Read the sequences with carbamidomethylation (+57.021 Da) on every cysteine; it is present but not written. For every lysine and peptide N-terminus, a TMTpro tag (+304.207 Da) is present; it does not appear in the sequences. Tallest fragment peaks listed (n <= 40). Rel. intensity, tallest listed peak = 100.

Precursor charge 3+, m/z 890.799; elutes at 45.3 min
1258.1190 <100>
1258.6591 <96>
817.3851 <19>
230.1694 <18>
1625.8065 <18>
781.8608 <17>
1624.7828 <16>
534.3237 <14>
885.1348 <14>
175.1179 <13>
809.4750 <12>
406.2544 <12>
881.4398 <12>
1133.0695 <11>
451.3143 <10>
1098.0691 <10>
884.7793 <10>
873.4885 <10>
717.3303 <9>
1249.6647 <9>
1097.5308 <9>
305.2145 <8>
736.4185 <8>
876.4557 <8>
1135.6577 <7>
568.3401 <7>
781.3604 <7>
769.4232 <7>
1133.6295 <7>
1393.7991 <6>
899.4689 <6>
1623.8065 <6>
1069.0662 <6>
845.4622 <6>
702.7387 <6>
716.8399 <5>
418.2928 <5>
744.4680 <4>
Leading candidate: TAGPLESSETEEASQLKER
Probability: 0.90
PTMs: only the fixed ones
Molecular formula: C100[13C]14H190N26[15N]4O42
Share of listed intensity explained: 21%
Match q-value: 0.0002
From protein: Ribosome-binding protein 1 (RRBP1, Q9P2E9)
Organism: Homo sapiens
Stretches of unproven order: A2-G3, P4-L5, S7-E12, A13-E18
Assignments: y1 (175.1179), y7 (1135.6577), y7²⁺ (568.3401), y13²⁺ (899.4689), y16²⁺ (1069.0662), y18²⁺ (1133.0695), b1 (406.2544), b3 (534.3237), b5 (744.4680), b6 (873.4885), parent-NH3³⁺ (885.1348), cleaved tag (305.2145)

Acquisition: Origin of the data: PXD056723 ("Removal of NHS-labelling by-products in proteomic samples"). Species in the dataset: Homo sapiens and Bos taurus. The protease here was trypsin. The peptide ions were fragmented by HCD; the mass spectrometer was Orbitrap Ascend.